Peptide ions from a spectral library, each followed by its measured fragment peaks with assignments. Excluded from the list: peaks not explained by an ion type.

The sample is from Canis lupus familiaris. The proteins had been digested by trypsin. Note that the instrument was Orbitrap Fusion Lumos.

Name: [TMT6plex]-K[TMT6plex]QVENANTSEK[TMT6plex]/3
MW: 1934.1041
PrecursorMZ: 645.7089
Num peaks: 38
230.170 53 tag ion
294.218 10 b1++
376.276 38 y1+
487.309 5 y2-H2O+
505.319 26 y2+
520.811 5 b5-NH3++
587.429 16 b1+
592.351 59 y3+
639.706 42 p-H2O+++
675.388 6 y4-H2O+
693.399 42 y4+
715.487 47 b2+
715.905 7 b9++
786.561 43 a3+
789.426 4 y5-H2O+
807.443 42 y5+
814.555 34 b3+
878.479 16 y6+
915.603 31 a4+
943.599 64 b4+
975.497 5 y7-NH3+
992.523 17 y7+
1029.648 15 a5+
1057.642 100 b5+
1100.684 26 a6+
1103.563 4 y8-H2O+
1104.541 7 y8-NH3+
1121.566 17 y8+
1128.679 52 b6+
1214.727 12 a7+
1220.630 6 y9+
1225.696 11 b7-NH3+
1242.723 62 b7+
1325.758 5 b8-H2O+
1343.770 12 b8+
1348.695 7 y10+
1412.793 10 b9-H2O+
1559.846 12 b10+
Estimated confidence: 0.99